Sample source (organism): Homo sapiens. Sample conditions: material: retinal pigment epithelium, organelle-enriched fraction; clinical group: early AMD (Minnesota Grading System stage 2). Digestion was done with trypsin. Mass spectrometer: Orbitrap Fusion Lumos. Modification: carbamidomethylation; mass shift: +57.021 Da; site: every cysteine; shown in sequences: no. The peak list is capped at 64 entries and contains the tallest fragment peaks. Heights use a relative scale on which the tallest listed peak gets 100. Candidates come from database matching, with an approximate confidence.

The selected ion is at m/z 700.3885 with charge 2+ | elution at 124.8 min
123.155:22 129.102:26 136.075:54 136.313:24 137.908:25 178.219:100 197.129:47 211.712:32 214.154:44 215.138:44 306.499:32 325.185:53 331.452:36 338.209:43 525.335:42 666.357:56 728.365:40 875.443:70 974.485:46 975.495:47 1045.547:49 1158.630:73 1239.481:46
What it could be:
  QLLAVFGGYYIR	90%
PTMs: none; Molecular formula: C68H102N16O16; Calculated monoisotopic mass: 1398.7660 Da; Precursor error: -2.5 ppm; Share of listed intensity explained: 39%; Backbone bonds with an ion: 4 of 11; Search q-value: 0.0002; From protein: Transmembrane protein 268 (TMEM268, Q5VZI3); Observed mass: 1398.762 Da
Interpreted peaks:
1158.63  y10
875.44  y7
136.08  imm(Y)
1045.55  y9
214.15  a2
338.21  b3-NH3
525.34  b5
728.37  y6